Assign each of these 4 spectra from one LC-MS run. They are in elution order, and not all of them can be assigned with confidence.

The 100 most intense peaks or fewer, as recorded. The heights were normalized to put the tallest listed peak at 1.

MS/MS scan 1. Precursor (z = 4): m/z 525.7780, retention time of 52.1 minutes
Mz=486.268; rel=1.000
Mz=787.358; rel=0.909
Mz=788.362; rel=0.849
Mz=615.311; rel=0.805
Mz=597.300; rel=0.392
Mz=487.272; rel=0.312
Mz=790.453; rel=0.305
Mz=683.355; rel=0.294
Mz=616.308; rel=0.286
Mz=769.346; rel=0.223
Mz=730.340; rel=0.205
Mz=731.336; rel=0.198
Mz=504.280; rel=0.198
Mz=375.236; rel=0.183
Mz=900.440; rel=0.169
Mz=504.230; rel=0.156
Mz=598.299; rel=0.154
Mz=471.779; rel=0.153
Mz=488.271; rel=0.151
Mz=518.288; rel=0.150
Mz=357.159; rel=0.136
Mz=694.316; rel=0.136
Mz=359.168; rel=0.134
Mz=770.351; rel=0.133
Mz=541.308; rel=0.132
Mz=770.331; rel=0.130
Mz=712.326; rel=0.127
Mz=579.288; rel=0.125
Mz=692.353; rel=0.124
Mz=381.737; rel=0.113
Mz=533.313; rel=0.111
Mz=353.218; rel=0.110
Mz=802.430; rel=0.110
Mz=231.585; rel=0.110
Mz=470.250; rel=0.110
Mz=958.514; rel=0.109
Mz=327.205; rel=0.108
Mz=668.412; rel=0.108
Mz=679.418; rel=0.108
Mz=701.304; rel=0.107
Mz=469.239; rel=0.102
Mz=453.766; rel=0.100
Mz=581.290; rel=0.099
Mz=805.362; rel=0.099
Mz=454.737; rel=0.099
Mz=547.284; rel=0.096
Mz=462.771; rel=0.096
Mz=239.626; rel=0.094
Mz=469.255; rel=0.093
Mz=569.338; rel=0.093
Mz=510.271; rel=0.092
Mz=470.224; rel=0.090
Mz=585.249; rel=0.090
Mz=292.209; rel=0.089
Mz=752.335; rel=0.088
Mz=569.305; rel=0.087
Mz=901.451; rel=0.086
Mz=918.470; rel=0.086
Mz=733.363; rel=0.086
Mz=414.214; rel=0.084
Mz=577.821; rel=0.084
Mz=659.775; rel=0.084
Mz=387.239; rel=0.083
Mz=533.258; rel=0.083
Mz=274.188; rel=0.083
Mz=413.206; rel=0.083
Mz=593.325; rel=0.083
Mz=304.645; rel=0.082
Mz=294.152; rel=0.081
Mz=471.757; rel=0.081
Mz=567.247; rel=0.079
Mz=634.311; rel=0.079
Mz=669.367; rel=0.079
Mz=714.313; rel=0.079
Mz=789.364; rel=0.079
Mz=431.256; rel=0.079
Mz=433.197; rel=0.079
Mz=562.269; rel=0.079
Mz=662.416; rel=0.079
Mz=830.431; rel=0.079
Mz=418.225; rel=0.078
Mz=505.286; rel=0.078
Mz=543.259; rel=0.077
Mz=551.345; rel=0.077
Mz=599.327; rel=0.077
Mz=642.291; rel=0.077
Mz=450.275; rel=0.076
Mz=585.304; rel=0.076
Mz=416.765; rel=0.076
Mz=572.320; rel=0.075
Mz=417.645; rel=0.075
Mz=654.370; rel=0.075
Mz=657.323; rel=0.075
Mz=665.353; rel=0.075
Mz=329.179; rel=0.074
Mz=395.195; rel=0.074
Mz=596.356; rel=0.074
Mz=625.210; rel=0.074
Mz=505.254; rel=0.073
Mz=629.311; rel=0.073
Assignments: -
Matches: unknown

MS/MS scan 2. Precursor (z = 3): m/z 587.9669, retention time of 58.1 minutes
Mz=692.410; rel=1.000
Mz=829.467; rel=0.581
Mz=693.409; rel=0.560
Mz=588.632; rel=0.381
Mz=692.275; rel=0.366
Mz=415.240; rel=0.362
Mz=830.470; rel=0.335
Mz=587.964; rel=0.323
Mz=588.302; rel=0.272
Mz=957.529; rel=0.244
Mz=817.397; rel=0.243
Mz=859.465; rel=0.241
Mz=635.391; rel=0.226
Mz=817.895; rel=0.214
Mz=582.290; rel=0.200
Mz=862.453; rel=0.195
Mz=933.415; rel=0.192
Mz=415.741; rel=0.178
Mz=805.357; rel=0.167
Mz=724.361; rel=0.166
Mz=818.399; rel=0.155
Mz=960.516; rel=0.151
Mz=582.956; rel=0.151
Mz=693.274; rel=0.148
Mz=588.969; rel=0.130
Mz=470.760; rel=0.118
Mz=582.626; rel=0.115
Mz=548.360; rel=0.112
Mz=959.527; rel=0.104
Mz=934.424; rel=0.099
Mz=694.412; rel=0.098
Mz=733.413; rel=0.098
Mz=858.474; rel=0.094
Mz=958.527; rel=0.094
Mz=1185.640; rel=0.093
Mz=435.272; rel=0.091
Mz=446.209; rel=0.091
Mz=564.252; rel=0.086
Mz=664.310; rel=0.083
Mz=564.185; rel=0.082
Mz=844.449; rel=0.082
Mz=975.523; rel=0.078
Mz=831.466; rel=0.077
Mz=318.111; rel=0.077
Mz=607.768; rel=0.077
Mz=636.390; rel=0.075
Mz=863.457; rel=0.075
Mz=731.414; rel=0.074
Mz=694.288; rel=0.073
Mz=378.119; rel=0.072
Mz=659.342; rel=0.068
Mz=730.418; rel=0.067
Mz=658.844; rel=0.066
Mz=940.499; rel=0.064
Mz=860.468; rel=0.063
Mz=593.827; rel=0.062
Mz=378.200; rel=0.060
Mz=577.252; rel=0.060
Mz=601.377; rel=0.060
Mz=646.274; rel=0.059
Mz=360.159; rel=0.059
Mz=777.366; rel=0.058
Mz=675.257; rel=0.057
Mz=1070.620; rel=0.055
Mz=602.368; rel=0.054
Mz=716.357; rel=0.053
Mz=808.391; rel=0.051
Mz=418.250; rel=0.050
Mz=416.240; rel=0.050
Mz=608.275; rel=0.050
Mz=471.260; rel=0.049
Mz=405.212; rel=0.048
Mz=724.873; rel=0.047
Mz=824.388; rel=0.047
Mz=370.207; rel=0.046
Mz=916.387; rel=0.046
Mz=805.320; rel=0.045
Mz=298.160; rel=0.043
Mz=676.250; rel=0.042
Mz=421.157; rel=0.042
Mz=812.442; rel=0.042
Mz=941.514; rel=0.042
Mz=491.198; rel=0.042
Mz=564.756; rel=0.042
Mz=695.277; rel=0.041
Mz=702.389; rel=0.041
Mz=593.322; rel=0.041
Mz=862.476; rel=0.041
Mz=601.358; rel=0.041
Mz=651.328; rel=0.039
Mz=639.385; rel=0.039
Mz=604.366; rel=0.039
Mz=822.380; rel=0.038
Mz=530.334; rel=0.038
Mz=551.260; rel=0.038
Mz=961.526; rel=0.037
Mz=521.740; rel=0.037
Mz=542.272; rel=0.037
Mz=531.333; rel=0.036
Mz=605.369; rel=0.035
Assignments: 435.272 -> y(3); 548.360 -> y(4); 635.391 -> y(5); 692.410 -> y(6); 829.467 -> y(7); 415.240 -> y(7)²⁺; 957.529 -> y(8); 1070.620 -> y(9); 1185.640 -> y(10); 593.322 -> y(10)²⁺; 658.844 -> y(11)²⁺; 724.361 -> y(12)²⁺; 817.397 -> y(14)²⁺; 446.209 -> b(4); 577.252 -> b(5); 692.275 -> b(6); 805.357 -> b(7); 933.415 -> b(8); 564.252 -> b(10)²⁺; 607.768 -> b(11)²⁺; 664.310 -> b(12)²⁺; 418.250 -> y(3)-NH3; 812.442 -> y(7)-NH3; 940.499 -> y(8)-NH3; 470.760 -> y(8)-NH3²⁺; 808.391 -> y(14)-H2O²⁺; 675.257 -> b(6)-NH3; 916.387 -> b(8)-NH3; 777.366 -> a(7); 582.290 -> parent-NH3³⁺; 587.964 -> parent³⁺; 318.111 -> internal-GEM; 360.159 -> internal-MDL; 405.212 -> internal-GSLF; 491.198 -> internal-MMDL; 415.741 -> y(7)²⁺ 13C; 416.240 -> y(7)²⁺ 13C2; 471.260 -> y(8)-NH3²⁺ 13C; 564.756 -> b(10)²⁺ 13C; 582.626 -> parent-NH3³⁺ 13C; 582.956 -> parent-NH3³⁺ 13C2; 588.302 -> parent³⁺ 13C; 588.632 -> parent³⁺ 13C2; 588.969 -> parent³⁺ 13C3; 636.390 -> y(5) 13C; 659.342 -> y(11)²⁺ 13C; 693.274 -> b(6) 13C; 693.409 -> y(6) 13C; 694.412 -> y(6) 13C2; 817.895 -> y(14)²⁺ 13C; 818.399 -> y(14)²⁺ 13C2; 830.470 -> y(7) 13C; 934.424 -> b(8) 13C; 958.527 -> y(8) 13C; 959.527 -> y(8) 13C2
Matches: {"KGEMMDLQHGSLFLR": "confident, 99%"}
PTMs: none | Share of listed intensity explained: 76% | Bonds covered: 11 of 14 | From protein: L-lactate dehydrogenase A chain (LDHA, P00338) | Peptide ends: one end was not made by the enzyme | Order not shown by the fragments: G2-E3, F13-R15

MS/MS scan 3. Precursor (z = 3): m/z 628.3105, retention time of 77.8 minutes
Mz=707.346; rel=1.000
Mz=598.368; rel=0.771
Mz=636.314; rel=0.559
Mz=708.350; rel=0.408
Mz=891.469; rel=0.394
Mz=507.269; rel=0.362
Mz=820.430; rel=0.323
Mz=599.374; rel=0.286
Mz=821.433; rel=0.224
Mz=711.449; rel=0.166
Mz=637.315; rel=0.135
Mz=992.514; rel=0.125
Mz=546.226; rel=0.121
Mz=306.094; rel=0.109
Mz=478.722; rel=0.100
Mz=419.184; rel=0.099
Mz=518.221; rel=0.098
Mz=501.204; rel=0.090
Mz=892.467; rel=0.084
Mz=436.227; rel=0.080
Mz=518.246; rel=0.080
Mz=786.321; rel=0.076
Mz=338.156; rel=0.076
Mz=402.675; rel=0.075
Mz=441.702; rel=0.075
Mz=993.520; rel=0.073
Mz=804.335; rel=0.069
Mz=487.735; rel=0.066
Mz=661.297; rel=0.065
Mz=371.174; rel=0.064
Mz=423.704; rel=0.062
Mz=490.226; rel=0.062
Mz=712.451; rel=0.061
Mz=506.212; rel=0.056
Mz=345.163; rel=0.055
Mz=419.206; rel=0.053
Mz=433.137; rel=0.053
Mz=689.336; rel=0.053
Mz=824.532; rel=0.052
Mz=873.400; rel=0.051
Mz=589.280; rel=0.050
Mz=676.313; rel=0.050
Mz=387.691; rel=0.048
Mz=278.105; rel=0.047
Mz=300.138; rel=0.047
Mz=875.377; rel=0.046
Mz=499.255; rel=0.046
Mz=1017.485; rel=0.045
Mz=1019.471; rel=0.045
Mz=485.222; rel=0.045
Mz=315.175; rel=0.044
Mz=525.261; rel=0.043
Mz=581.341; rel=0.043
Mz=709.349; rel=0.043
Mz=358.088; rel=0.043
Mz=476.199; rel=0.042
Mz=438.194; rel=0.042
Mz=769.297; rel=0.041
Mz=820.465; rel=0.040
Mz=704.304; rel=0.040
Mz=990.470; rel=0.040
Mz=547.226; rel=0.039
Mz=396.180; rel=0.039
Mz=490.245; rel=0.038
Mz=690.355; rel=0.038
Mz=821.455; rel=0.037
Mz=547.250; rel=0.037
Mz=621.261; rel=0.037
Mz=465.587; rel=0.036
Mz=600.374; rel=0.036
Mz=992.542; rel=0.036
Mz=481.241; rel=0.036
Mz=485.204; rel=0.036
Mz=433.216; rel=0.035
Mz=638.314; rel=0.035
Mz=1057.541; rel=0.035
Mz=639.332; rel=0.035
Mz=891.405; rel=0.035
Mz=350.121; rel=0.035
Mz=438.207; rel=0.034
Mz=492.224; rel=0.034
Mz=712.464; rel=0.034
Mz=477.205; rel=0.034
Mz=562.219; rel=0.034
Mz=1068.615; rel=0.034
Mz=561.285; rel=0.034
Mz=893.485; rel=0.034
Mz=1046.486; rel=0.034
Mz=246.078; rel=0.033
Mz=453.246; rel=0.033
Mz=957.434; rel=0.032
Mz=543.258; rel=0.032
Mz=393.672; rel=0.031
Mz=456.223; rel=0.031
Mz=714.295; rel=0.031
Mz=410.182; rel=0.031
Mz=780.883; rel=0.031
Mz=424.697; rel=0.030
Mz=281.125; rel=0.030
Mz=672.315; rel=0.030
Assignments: 436.227 -> y(3); 507.269 -> y(4); 636.314 -> y(5); 707.346 -> y(6); 820.430 -> y(7); 891.469 -> y(8); 992.514 -> y(9); 345.163 -> b(3); 476.199 -> b(4); 589.280 -> b(5); 676.313 -> b(6); 891.405 -> b(8); 419.206 -> y(3)-NH3; 490.245 -> y(4)-NH3; 689.336 -> y(6)-H2O; 873.400 -> b(8)-H2O; 561.285 -> a(5); 306.094 -> internal-C(pam)M; 506.212 -> internal-C(pam)MLS; 518.246 -> internal-VC(pam)ML; 637.315 -> y(5) 13C; 638.314 -> y(5) 13C2; 708.350 -> y(6) 13C; 709.349 -> y(6) 13C2; 821.433 -> y(7) 13C; 892.467 -> y(8) 13C; 993.520 -> y(9) 13C
Matches: {"AVC(pam)MLSNTTAIAEAW(kyn)AR": "fairly confident, 90%"}
PTMs: propionamide on C3 and oxidation to kynurenine on W15 | Share of listed intensity explained: 50% | Bonds covered: 11 of 16 | Order not shown by the fragments: A1-C3, N7-T8, W15-R17

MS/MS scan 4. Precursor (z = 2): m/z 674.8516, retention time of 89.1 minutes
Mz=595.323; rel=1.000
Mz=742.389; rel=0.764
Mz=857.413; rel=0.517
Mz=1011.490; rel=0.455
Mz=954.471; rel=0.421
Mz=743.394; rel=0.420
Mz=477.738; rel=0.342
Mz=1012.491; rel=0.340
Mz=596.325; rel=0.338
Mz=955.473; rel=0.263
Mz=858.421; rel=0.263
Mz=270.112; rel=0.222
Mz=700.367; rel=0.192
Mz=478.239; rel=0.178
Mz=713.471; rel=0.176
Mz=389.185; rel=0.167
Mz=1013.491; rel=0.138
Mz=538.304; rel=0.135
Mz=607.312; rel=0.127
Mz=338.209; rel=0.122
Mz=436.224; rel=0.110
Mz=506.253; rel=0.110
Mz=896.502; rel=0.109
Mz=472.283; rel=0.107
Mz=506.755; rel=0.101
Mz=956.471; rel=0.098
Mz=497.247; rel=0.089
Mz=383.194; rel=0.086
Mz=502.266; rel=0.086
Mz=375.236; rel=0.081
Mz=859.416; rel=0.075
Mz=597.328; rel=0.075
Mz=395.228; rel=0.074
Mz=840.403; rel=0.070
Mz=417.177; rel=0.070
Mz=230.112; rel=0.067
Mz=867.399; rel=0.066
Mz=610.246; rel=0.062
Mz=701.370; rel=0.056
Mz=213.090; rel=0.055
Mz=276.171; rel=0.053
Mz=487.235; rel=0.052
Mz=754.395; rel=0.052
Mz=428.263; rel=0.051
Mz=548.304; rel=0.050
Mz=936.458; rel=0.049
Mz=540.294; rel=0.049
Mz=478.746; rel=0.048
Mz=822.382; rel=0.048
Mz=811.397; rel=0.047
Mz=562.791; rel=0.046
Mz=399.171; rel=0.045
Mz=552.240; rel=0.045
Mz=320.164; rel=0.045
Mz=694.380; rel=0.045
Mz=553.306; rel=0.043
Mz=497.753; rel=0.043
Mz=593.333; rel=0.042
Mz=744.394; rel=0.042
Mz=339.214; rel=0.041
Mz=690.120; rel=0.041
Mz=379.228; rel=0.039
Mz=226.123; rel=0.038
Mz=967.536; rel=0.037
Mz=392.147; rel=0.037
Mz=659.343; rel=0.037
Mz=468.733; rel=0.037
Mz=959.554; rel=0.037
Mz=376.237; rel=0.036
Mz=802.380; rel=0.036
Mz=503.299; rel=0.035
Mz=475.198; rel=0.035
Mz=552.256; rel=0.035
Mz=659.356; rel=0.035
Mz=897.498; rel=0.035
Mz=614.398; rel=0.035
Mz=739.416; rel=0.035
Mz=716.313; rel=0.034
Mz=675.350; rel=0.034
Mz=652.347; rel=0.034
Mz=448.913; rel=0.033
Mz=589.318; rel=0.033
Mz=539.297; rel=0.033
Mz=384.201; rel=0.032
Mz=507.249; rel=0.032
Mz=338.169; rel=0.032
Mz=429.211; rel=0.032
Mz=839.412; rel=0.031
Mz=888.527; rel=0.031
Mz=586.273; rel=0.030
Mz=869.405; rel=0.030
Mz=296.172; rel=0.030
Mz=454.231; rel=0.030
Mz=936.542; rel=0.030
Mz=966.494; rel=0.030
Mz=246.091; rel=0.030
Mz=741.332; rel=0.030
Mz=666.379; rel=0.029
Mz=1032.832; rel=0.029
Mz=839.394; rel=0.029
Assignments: 276.171 -> y(2); 375.236 -> y(3); 538.304 -> y(4); 595.323 -> y(5); 742.389 -> y(6); 857.413 -> y(7); 429.211 -> y(7)²⁺; 954.471 -> y(8); 477.738 -> y(8)²⁺; 1011.490 -> y(9); 506.253 -> y(9)²⁺; 562.791 -> y(10)²⁺; 338.209 -> b(3); 395.228 -> b(4); 607.312 -> b(6); 811.397 -> b(8); 839.412 -> y(7)-H2O; 840.403 -> y(7)-NH3; 936.458 -> y(8)-H2O; 468.733 -> y(8)-H2O²⁺; 497.247 -> y(9)-H2O²⁺; 320.164 -> internal-GYV; 383.194 -> internal-LGPD; 417.177 -> internal-GPDF; 339.214 -> b(3) 13C; 376.237 -> y(3) 13C; 478.239 -> y(8)²⁺ 13C; 497.753 -> y(9)-H2O²⁺ 13C; 506.755 -> y(9)²⁺ 13C; 596.325 -> y(5) 13C; 597.328 -> y(5) 13C2; 743.394 -> y(6) 13C; 744.394 -> y(6) 13C2; 858.421 -> y(7) 13C; 955.473 -> y(8) 13C; 956.471 -> y(8) 13C2; 1012.491 -> y(9) 13C; 1013.491 -> y(9) 13C2
Matches: {"(pyro)-ELLGPDFGYVTR": "leaning, 75%"}

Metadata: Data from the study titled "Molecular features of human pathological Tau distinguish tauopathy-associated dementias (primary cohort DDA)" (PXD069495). Species: Homo sapiens. Conditions of this sample: material: cerebral cortex; clinical group: Alzheimer disease; extract: sarkosyl-insoluble fraction. The protease here was trypsin. Spectra were acquired on timsTOF Pro.